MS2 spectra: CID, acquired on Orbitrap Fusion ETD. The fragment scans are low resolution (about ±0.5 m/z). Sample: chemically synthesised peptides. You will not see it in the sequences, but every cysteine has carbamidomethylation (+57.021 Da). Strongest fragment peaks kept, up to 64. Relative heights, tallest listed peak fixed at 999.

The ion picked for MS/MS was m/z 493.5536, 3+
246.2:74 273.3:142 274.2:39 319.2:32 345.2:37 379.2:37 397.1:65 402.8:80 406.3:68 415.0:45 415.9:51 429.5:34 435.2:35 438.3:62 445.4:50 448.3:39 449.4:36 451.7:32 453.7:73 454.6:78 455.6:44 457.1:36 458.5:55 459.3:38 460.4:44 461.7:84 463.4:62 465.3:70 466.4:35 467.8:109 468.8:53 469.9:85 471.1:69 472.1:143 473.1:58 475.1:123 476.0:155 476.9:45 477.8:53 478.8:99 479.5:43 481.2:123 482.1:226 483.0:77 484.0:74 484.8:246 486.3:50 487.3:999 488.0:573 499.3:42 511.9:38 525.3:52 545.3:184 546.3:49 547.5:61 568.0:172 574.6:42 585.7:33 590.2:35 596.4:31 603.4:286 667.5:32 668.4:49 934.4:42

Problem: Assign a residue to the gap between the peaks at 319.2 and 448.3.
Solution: It works out to 129.1, which fits glutamate (E) (residue mass 129.0).

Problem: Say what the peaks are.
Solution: y3 +GSR 319.2; y4 +E 448.3; y5 +P 545.3; y5++ 273.3; y9++ 499.3; y10++ +H 568.0; y11++ +A 603.4; y11+++ 402.8; b3 +CLA 345.2; b4 +H 482.1; b6 +GE 668.4; b8 +EH 934.4; b8++ 467.8; y8-H2O++ 461.7; a2 246.2; b4 isotope 483.0; y5 isotope 546.3

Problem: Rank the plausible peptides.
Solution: CLAHGEEHPEGSR (0.99)